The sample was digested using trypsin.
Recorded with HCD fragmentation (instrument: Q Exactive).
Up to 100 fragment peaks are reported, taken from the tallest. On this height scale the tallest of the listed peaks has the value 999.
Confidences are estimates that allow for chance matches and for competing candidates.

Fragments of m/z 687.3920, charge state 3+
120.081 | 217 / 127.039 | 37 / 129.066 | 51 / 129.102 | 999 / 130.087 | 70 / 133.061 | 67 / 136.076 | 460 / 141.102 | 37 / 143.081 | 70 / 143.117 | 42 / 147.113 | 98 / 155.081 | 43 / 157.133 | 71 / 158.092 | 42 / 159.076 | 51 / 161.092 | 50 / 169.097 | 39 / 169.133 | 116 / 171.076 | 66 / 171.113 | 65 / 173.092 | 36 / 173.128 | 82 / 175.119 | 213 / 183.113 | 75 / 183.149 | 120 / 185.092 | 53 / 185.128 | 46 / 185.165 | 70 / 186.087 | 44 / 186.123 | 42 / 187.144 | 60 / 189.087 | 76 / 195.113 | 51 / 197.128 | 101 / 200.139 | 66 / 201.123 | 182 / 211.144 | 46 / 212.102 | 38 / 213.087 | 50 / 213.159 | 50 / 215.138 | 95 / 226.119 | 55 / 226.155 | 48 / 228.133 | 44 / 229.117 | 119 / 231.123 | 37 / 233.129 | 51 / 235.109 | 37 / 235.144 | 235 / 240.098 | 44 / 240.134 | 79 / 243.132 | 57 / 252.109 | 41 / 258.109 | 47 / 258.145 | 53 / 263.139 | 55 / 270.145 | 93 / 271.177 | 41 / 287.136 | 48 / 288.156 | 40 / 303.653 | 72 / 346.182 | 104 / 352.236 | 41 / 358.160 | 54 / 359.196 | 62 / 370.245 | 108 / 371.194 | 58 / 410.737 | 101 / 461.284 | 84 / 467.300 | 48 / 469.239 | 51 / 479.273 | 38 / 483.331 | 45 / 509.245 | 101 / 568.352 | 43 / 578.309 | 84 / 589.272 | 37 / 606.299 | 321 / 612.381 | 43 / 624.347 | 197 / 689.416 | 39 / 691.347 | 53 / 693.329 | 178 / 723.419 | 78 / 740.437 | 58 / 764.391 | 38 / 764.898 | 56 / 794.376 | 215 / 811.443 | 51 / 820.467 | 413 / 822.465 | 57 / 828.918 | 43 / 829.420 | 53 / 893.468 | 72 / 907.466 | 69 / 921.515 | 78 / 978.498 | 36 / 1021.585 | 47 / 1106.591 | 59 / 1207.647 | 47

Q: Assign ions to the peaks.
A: y1 +R 175.119; y4 +SKA 461.284; y5 +Y 624.347; y6 +V 723.419; y7 +P 820.467; y7²⁺ 410.737; y8 +T 921.515; y10 +GQ 1106.591; y11 +T 1207.647; b2 +AA 143.081; b3 +K 271.177; b4 +V 370.245; b5 +L 483.331; b6 +E 612.381; b7 +Q 740.437; y1-NH3 158.092; b4-H2O 352.236; internal TGQ 287.136; internal LEQ 371.194; Y immonium 136.076

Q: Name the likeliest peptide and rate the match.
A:
1. AAKVLEQLTGQTPVYSKAR - 90%
Likely interfering peptide: LDSQKHIDFALTSPYGGGR [z=3] - b2 229.117; y4 346.182; y5 509.245; y6 606.299; y7 693.329; y8 794.376; y9 907.466; y10 978.498